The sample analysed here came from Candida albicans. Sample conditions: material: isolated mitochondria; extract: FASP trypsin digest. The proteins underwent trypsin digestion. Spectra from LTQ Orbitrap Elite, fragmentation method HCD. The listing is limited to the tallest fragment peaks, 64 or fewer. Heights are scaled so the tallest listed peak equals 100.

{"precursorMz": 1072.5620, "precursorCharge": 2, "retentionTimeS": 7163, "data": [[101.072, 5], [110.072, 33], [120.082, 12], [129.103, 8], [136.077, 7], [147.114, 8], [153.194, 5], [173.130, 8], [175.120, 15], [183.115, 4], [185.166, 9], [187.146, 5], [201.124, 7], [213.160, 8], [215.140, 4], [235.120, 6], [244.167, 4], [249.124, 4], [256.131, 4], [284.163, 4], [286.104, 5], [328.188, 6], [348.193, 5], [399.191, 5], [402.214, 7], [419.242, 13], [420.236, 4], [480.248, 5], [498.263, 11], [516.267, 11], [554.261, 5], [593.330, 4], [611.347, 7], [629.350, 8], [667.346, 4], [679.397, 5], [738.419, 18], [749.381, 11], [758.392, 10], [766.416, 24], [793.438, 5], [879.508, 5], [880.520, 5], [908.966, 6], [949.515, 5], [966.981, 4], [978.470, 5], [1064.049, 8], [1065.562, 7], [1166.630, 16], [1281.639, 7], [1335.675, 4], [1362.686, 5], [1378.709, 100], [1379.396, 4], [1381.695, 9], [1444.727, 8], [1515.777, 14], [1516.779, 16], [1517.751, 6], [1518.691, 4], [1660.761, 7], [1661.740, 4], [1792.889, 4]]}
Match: VLDSTLHPDTGETVFLPFR [0.99]
Modified residues: none; Elemental formula: C98H150N24O30; Calculated mass: 2143.0950 Da; Precursor mass error: +6.7 ppm; Explained intensity: 73%; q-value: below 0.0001; Protein match: Sidoreflexin (CAALFM_C109470CA, Q5APF5); Protein positions: 72-90; Protein's organism: Candida albicans; Measured neutral mass: 2143.109 Da; Order taken from the database: V1-L2, S4-T5, G11-E12, T13-V14, F15-L16, P17-F18
Annotated peaks:
mz,ion
110.072,immonium H
120.082,immonium F
173.130,int. TV-CO
175.120,y1
183.115,int. TV-H2O
185.166,a2
187.146,int. TL-CO
201.124,int. TV
213.160,b2
215.140,int. TL
235.120,int. HP
328.188,b3
348.193,int. TVF
402.214,y3-NH3
419.242,y3
498.263,b5-H2O
516.267,b5
611.347,b6-H2O
629.350,b6
679.397,y5
738.419,a7
749.381,y13-H2O(2+)
758.392,y13(2+)
766.416,b7
879.508,y7
908.966,y16(2+)
1064.049,p-NH3(2+)
1065.562,y9
1166.630,y10
1281.639,y11
1378.709,y12
1515.777,y13
1516.779,y13+i